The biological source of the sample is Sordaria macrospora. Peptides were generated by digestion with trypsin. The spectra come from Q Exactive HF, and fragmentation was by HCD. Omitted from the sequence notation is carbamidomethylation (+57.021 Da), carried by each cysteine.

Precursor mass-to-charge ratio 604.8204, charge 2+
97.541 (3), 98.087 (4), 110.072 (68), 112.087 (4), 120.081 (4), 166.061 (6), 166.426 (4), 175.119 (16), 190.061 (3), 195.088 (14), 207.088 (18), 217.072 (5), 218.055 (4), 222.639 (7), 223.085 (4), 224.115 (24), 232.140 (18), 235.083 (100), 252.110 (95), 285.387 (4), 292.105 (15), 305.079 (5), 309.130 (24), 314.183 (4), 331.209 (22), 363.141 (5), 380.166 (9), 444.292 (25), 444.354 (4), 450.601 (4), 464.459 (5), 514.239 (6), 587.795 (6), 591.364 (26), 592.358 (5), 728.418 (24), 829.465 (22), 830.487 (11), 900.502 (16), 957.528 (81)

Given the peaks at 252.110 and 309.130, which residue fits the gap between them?
The peaks are 57.020 apart, matching glycine (G) with residue mass 57.021.

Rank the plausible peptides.
NHGATHFIVGR
P(correct): 0.99

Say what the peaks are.
110.072  immonium H
112.087  immonium R-NH3
120.081  immonium F
175.119  y1
195.088  internal-HG
224.115  a2
232.140  y2
235.083  b2-NH3
252.110  b2
292.105  b3-NH3
309.130  b3
314.183  y3-NH3
331.209  y3
363.141  b4-NH3
380.166  b4
444.292  y4
591.364  y5
728.418  y6
829.465  y7
900.502  y8
957.528  y9

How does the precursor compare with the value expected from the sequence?
We calculate m/z 604.8178, so the error is +4.3 ppm.

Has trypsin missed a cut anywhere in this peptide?
No missed cleavages.